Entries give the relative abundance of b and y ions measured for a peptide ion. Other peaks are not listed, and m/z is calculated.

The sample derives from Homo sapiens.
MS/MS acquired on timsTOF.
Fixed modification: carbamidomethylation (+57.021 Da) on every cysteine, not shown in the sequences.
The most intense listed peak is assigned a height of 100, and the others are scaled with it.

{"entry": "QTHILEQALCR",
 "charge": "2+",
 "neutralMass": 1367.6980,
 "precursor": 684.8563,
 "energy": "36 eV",
 "mass_to_charge": [367.172, 448.234, 480.257, 519.271, 593.341, 647.329, 722.383, 776.372, 889.456, 1002.540, 1034.563, 1139.599],
 "relInt": [27, 39, 48, 32, 45, 33, 48, 30, 100, 28, 36, 14],
 "ion": ["b3", "y3", "b4", "y4", "b5", "y5", "b6", "y6", "y7", "y8", "b9", "y9"]}

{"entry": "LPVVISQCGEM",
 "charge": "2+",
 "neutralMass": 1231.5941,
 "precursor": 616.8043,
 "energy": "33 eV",
 "mass_to_charge": [279.101, 409.281, 522.365, 609.397, 711.244, 737.456, 824.328, 897.486, 954.508, 1083.550],
 "relInt": [55, 77, 79, 61, 51, 57, 100, 75, 53, 78],
 "ion": ["y2", "b4", "b5", "b6", "y6", "b7", "y7", "b8", "b9", "b10"]}

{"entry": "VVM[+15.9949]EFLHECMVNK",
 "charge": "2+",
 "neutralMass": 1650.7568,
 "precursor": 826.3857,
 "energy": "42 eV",
 "mass_to_charge": [261.156, 651.295, 872.433, 917.397, 1001.476, 1161.507, 1177.549],
 "relInt": [100, 70, 63, 57, 45, 27, 67],
 "ion": ["y2", "y5", "b7", "y7", "b8", "b9", "y9"]}

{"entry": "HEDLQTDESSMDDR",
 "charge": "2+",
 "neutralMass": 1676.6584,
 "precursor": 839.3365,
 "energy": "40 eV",
 "mass_to_charge": [382.136, 405.173, 623.278, 710.277, 839.320, 839.353, 1055.395, 1055.428, 1411.564],
 "relInt": [79, 41, 42, 100, 54, 34, 29, 32, 16],
 "ion": ["b3", "y3", "b5", "y6", "y7", "b7", "y9", "b9", "y12"]}

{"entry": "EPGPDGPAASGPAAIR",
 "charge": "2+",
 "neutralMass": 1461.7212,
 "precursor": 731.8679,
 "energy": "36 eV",
 "mass_to_charge": [288.203, 359.240, 496.204, 527.330, 553.225, 584.352, 671.383, 721.315, 742.421, 792.352, 813.458, 910.510, 967.532, 1082.559, 1179.612, 1236.633, 1288.617],
 "relInt": [51, 40, 13, 44, 20, 73, 100, 44, 69, 25, 46, 47, 37, 45, 30, 56, 36],
 "ion": ["y2", "y3", "b5", "y5", "b6", "y6", "y7", "b8", "y8", "b9", "y9", "y10", "y11", "y12", "y13", "y14", "b15"]}

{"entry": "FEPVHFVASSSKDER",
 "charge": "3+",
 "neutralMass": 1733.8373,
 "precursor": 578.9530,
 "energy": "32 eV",
 "mass_to_charge": [277.118, 304.162, 361.177, 374.171, 404.693, 419.188, 464.240, 473.239, 489.746, 547.283, 563.280, 610.298, 631.810, 634.315, 681.344, 716.349, 721.348, 729.870, 757.367, 794.392, 808.380, 856.435, 879.417, 927.472, 978.485, 1125.553, 1262.612],
 "relInt": [29, 34, 27, 36, 54, 34, 97, 24, 58, 37, 29, 48, 84, 53, 38, 30, 15, 100, 11, 26, 44, 22, 69, 19, 9, 25, 14],
 "ion": ["b2", "y2", "y6++", "b3", "y7++", "y3", "b8++", "b4", "y9++", "y4", "y10++", "b5", "y11++", "y5", "y12++", "b13++", "y6", "y13++", "b6", "y14++", "y7", "b7", "y8", "b8", "y9", "y10", "y11"]}

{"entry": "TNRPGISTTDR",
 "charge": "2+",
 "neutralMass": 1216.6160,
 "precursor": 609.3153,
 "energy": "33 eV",
 "mass_to_charge": [372.199, 492.241, 579.273, 639.357, 692.357, 846.432, 928.485, 1043.512],
 "relInt": [75, 39, 64, 20, 100, 39, 74, 39],
 "ion": ["b3", "y4", "y5", "b6", "y6", "y8", "b9", "b10"]}

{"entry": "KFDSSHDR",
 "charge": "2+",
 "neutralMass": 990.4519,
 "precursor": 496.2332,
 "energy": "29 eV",
 "mass_to_charge": [427.205, 514.237, 601.269, 716.296, 863.364],
 "relInt": [65, 88, 100, 80, 86],
 "ion": ["y3", "y4", "y5", "y6", "y7"]}

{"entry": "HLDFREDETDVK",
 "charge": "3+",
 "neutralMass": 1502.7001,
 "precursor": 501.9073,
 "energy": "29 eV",
 "mass_to_charge": [246.181, 251.150, 366.177, 457.212, 569.772, 572.257, 591.298, 627.286, 629.770, 679.305, 683.828, 913.416, 1042.459, 1258.533],
 "relInt": [61, 32, 31, 62, 38, 60, 30, 40, 100, 12, 28, 13, 34, 14],
 "ion": ["y2", "b2", "b3", "b7++", "y9++", "b9++", "y5", "y10++", "b10++", "b11++", "y11++", "b7", "b8", "b10"]}

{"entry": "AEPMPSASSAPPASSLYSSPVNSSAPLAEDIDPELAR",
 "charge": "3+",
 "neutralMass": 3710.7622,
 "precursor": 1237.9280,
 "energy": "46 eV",
 "mass_to_charge": [585.336, 669.849, 684.302, 700.362, 705.367, 813.446, 858.366, 928.473, 929.403, 947.481, 990.997, 1034.513, 1057.516, 1116.045, 1128.553, 1172.587, 1338.690, 1392.190],
 "relInt": [79, 100, 38, 59, 78, 48, 38, 8, 44, 38, 52, 73, 17, 25, 40, 8, 58, 73],
 "ion": ["y5", "y12++", "b7", "y6", "y13++", "y7", "b9", "y8", "b10", "y18++", "y19++", "y20++", "y9", "y21++", "y10", "y22++", "y12", "y27++"]}

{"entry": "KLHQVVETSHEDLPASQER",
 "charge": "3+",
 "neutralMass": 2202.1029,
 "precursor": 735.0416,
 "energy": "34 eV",
 "mass_to_charge": [379.245, 591.281, 606.372, 634.797, 644.836, 687.342, 705.441, 749.842, 758.891, 800.426, 848.910, 915.453, 1015.003, 1022.563, 1038.011],
 "relInt": [91, 100, 83, 72, 89, 60, 44, 87, 83, 28, 46, 54, 28, 8, 72],
 "ion": ["b3", "y10++", "b5", "y11++", "b11++", "y6", "b6", "y13++", "b13++", "y7", "y15++", "y8", "b18++", "b9", "y18++"]}